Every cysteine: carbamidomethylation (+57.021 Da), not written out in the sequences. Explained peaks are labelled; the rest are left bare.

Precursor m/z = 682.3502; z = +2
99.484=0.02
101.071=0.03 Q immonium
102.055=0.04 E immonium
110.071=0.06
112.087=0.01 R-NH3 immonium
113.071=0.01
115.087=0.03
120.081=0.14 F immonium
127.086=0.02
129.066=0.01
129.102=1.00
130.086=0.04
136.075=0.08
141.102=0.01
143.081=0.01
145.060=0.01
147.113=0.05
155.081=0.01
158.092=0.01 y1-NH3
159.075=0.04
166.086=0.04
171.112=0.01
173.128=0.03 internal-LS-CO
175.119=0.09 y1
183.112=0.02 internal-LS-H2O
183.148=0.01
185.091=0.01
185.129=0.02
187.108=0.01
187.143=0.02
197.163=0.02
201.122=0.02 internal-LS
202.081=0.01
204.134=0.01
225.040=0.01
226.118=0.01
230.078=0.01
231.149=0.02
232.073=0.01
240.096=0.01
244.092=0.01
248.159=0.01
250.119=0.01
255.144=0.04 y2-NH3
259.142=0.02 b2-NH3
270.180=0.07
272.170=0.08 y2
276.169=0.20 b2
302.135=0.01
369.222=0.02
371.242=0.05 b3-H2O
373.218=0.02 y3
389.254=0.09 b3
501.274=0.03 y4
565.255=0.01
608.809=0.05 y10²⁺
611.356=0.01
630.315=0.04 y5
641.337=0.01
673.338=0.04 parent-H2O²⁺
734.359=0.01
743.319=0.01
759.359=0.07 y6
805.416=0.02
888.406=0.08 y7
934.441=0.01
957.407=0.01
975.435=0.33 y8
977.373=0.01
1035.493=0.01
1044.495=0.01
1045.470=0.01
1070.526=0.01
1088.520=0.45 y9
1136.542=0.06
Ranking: {"FKLSEEEQTPR": "90%"}
Explained intensity: 50%; Backbone bonds with an ion: 10 of 10; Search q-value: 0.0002; Taxon: Phaeodactylum tricornutum

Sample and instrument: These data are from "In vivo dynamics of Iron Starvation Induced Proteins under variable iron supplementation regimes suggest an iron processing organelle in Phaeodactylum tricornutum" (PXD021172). Sampled organism(s): Phaeodactylum tricornutum. The sample: material: cells. The proteins were cleaved with trypsin. Tandem mass spectra were obtained on Q Exactive Plus.